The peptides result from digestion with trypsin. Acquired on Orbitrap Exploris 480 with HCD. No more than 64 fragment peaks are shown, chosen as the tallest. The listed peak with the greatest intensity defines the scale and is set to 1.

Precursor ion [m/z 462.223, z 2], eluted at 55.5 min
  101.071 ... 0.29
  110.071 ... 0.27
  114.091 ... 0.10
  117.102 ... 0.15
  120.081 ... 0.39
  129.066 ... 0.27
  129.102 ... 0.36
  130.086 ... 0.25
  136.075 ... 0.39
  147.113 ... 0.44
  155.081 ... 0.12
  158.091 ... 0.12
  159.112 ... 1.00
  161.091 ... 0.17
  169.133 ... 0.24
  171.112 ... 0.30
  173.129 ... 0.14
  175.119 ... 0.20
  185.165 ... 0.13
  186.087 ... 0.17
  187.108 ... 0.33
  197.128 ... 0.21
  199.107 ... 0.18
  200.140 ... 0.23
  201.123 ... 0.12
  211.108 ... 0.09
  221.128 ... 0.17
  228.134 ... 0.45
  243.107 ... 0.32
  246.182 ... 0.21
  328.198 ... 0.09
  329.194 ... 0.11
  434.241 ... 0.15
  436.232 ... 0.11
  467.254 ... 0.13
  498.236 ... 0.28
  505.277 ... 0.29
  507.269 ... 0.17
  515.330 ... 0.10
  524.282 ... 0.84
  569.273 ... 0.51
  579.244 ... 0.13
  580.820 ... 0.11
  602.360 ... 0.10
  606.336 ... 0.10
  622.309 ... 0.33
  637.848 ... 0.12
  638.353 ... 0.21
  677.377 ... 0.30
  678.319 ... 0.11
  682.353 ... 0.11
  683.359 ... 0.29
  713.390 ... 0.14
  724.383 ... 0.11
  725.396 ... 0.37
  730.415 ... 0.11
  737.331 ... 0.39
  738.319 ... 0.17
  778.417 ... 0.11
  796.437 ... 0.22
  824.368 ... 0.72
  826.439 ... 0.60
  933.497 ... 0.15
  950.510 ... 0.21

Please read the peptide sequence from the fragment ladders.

Neutral mass 922.431 Da (precursor m/z 462.223, 2+).

y series | from C-terminus | start H2O + H+ (19.018):
y1 175.119: +156.101 = R
y3 436.232: +261.113 = a gap, perhaps F + N
y4 622.309: +186.077 = W
y5 737.331: +115.022 = D
y6 824.368: +87.037 = S
Delta mass, final y ion to intact peptide (MH+): 99.07 = V

That gives VSDW[261.113]R; these steps do not settle the rest.

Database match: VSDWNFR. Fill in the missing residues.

- NF: calculated 261.111, observed 261.113
The peptide's calculated mass is 922.430 Da.

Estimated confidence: 0.99
Annotation: Imm-F (120.081), y1-NH3 (158.091), a2 (159.112), y1 (175.119), b2 (187.108), y3 (436.232), y4 (622.309), y5 (737.331), y6 (824.368)